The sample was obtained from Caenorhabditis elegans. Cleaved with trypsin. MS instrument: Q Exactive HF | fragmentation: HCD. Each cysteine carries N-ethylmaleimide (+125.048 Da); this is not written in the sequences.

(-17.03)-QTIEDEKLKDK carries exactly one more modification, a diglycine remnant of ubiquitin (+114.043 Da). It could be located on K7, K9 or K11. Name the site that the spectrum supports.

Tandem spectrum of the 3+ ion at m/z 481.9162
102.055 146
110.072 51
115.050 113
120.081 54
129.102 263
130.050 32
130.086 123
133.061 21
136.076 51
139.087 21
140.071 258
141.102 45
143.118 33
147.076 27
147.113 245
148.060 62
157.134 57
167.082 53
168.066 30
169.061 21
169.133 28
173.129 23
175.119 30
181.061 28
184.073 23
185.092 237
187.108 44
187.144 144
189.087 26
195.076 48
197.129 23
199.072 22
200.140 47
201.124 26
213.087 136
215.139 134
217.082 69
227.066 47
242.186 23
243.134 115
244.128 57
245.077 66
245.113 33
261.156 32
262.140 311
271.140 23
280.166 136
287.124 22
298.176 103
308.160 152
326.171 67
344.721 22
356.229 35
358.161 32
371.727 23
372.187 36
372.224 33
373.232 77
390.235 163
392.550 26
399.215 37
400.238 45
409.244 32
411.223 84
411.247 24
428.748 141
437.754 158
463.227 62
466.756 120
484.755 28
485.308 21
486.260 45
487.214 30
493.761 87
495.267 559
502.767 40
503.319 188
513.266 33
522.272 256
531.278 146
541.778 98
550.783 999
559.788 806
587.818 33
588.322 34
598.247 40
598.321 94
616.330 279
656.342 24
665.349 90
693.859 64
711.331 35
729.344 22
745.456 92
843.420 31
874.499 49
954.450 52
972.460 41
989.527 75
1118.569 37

The signal assigned to y3 at 390.235 and y4 at 503.319 is compatible with K7 and not with K9. With the modification on K7 there is a fit to y1 at 147.113, y2 at 262.140 and y4 at 503.319; with it on K11 there is not. Assigned site K7: (-17.03)-QTIEDEK(+114.04)LKDK.

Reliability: near certain, 99%
Marked peaks: y8-H2O++ = 550.783; y8++ = 559.788; y7++ = 495.267; y2 = 262.140; y9++ = 616.330; y1-H2O = 129.102; y1 = 147.113; a2 = 185.092; y4 = 503.319; y3 = 390.235; y6++ = 437.754; b3-H2O = 308.160; imm(E) = 102.055; int TI-CO = 187.144; y6-H2O++ = 428.748; b2 = 213.087; int TI = 215.139; y1-NH3 = 130.086; int IE = 243.134; a3 = 298.176; y5 = 745.456; y9+++ = 411.223; y5++ = 373.232; y7 = 989.527; int ED-CO = 217.082; b3 = 326.171; int ED = 245.077; y2-H2O = 244.128; y6 = 874.499; b2-H2O = 195.076; int ED-H2O = 227.066; y7-H2O++ = 486.260; y3-NH3++ = 187.108; y8 = 1118.569; int EK(+114.04) = 372.187; int K(+114.04)L = 356.229; y3-H2O = 372.224; y2-NH3 = 245.113; int IED = 358.161; int DEK(+114.04) = 487.214; int LK = 242.186; int TI-H2O = 197.129; y4-H2O = 485.308